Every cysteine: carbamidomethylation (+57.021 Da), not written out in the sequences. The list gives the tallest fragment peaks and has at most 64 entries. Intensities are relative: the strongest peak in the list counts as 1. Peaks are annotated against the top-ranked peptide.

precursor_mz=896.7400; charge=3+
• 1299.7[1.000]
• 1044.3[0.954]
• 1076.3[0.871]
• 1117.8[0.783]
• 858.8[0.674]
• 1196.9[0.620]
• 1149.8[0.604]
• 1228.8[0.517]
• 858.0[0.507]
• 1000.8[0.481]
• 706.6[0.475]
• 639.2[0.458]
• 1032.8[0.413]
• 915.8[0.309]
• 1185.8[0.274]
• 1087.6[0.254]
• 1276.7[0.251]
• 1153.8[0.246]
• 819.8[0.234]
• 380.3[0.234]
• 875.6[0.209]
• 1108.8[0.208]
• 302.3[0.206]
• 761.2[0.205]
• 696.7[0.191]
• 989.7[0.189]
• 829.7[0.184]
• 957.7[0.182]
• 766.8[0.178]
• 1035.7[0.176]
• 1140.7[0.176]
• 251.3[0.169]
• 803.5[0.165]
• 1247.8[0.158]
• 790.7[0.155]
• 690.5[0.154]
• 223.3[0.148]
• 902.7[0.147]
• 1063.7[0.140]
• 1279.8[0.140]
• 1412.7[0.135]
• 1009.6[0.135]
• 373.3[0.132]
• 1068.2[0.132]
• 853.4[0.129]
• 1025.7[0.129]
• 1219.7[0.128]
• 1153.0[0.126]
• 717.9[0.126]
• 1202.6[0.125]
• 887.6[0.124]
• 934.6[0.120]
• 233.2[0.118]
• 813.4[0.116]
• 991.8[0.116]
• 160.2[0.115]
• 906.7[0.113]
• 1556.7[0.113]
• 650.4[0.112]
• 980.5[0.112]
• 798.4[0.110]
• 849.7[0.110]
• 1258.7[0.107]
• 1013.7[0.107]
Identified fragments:
233.2	b2
302.3	b3-H2O
639.2	y11^2
696.7	y12^2
706.6	y6 or b13^2
717.9	y19^3
766.8	y20^3
790.7	y21^3
803.5	y7-H2O
813.4	b15^2
829.7	y14^2
853.4	y23^3
858.0	y15^2
915.8	y16^2
934.6	y8 or b17^2
991.8	b18^2
1032.8	y18^2
1063.7	y9
1076.3	y19^2
1108.8	b20^2
1140.7	y20-H2O^2
1149.8	y20^2
1202.6	y10-NH3
1219.7	y10
1228.8	y22^2
1258.7	y11-H2O
1276.7	y11
1412.7	b13
Best match: MTSAFSSM[Oxidation]DGHEDGRELDFSALLR, 0.99
Modifications: oxidation on M8
Formula: C112H174N32O41S2
Matched intensity: 44%
Cleavages seen: 15 of 23
From protein: Myosin-binding protein C, cardiac-type (MYBPC3, A0ABM5F9V1)
Precursor neutral mass: 2687.198 Da
Order taken from the database: S7-M8, H11-E12, E16-D18, F19-S20, A21-R24

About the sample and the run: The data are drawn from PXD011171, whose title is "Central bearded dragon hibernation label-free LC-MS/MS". The sample is from Pogona vitticeps. Protease used: trypsin. For these measurements the instrument was Orbitrap Fusion Lumos. Low-resolution MS/MS; allow 0.5 m/z on fragment masses.